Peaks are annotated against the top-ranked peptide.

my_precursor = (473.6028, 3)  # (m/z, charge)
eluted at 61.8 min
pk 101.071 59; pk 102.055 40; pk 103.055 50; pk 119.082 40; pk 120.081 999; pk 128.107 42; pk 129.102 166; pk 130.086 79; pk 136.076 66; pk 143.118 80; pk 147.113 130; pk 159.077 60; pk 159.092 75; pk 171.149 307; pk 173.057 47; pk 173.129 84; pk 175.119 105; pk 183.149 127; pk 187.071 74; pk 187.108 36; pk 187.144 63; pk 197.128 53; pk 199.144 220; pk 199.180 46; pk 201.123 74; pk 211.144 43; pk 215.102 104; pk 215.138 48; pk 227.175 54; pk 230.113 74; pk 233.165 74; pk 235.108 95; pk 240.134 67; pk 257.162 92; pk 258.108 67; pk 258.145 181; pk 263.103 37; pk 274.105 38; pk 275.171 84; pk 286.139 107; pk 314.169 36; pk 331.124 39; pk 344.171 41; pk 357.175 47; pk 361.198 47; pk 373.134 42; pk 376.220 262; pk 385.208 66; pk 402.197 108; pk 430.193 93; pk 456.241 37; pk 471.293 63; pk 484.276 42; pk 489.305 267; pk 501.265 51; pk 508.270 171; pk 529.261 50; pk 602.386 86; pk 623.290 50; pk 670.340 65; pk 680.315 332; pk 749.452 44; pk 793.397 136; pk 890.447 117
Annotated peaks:
* 147.113 = y1 +K
* 275.171 = y2 +Q
* 376.220 = y3 +T
* 489.305 = y4 +L
* 602.386 = y5 +L
* 749.452 = y6 +F
* 199.144 = b2 +VV
* 484.276 = b5 +VDA
* 670.340 = b7 +AD
* 129.102 = y1-H2O
* 130.086 = y1-NH3
* 257.162 = y2-H2O
* 258.145 = y2-NH3
* 471.293 = y4-H2O
* 171.149 = a2
* 159.077 = internal DA-CO
* 187.071 = internal DA
* 187.108 = internal VD-CO
* 187.144 = internal LT-CO
* 197.128 = internal LT-H2O
* 199.180 = internal LL-CO
* 215.102 = internal VD
* 215.138 = internal LT
* 227.175 = internal LL
* 230.113 = internal TQ
* 235.108 = internal DF-CO
* 258.108 = internal DAA
* 263.103 = internal DF
* 286.139 = internal VDA
* 314.169 = internal VVD
* 357.175 = internal VDAA
* 373.134 = internal DAAD
* 385.208 = internal VVDA
* 101.071 = immonium Q
* 120.081 = immonium F
Candidate peptides: {"VVVDAADFLLTQK": "high"}
Modified residues: none
Molecular formula: C65H107N15O20
Theoretical neutral mass: 1417.7817 Da
Error: +3.4 ppm
Bond coverage: 8 of 12
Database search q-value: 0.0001
Order not fixed by the main ion series: V3-A5, A6-D7

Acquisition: The digesting enzyme was trypsin. How were the ions fragmented? By HCD.